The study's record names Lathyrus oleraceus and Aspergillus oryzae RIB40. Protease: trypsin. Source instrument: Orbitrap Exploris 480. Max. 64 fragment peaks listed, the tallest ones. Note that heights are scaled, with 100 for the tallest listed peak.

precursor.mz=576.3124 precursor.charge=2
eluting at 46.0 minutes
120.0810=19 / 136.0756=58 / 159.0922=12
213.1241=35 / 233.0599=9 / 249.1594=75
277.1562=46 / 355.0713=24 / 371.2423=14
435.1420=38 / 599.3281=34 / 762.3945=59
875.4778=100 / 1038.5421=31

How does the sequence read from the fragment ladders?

The precursor is at m/z 576.3124, its charge is 2+, and its neutral mass is 1150.610 Da.

The y ions, taken from the C-terminus, build up from water plus a proton (19.018):
y? 371.2423: +352.2245 = a stretch of undetermined residues
y? 599.3281: +228.0858 = a gap that fits M + P, or N + N (order open)
y? 762.3945: +163.0664 = Y
y? 875.4778: +113.0833 = L/I
y? 1038.5421: +163.0643 = Y
The gap from the last y ion to the whole peptide (MH+) is 113.08, which corresponds to L/I

These singly charged ions give only part of the sequence: LYLY[228.0858][352.2245]. Any L could be I.

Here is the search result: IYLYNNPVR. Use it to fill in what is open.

The gap of 228.0858 is NN, calculated 228.086.
The gap of 352.2245 is PVR, calculated 352.222.
The whole peptide comes to 1150.613 Da, against 1150.610 measured.

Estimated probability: 0.99
Identified fragments:
- 371.2423: y(3)
- 599.3281: y(5)
- 762.3945: y(6)
- 875.4778: y(7)
- 1038.5421: y(8)
- 277.1562: b(2)
- 249.1594: a(2)
- 136.0756: Y immonium